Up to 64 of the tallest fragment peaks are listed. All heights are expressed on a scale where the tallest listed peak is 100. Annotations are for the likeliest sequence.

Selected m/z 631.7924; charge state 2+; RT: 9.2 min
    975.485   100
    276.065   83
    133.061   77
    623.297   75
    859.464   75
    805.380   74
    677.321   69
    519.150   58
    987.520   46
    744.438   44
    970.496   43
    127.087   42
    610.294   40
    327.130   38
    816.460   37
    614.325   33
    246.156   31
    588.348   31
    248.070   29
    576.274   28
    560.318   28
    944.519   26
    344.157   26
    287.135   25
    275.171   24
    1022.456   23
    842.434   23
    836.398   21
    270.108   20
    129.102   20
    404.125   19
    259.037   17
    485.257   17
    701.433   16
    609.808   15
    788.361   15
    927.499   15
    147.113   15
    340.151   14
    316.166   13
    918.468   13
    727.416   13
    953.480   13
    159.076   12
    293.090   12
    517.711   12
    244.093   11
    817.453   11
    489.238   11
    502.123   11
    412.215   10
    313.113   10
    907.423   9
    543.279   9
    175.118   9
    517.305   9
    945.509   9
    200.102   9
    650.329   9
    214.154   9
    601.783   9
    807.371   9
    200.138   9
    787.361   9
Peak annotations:
* 129.102 = y1-H2O
* 147.113 = y1
* 200.138 = y2-H2O
* 248.070 = a2
* 275.171 = y3
* 276.065 = b2
* 404.125 = b3
* 485.257 = y9-H2O^2+
* 502.123 = b4-NH3
* 519.150 = b4
* 560.318 = y5
* 614.325 = y6-NH3
* 727.416 = y7-NH3
* 744.438 = y7
* 842.434 = y8-NH3
* 859.464 = y8
* 970.496 = y9-NH3
* 987.520 = y9
What it could be:
* DC[+57.0215]QDIANK[+43.0058]GAK - 90%
Modified residues: carbamidomethylation on C2 and carbamylation on K8 | Elemental formula: C49H83N17O20S | Mass error: -1.5 ppm | Share of listed intensity explained: 35% | Bonds covered: 6 of 10 | Protein's organism: Homo sapiens

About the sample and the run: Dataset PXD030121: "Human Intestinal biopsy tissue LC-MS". Biological source: Homo sapiens. The sample: material: colon biopsy tissue; clinical group: severe ulcerative colitis; treatment: none (no infliximab history). Cleaved with trypsin. The instrument in this experiment was Orbitrap Exploris 480; ions were fragmented by HCD.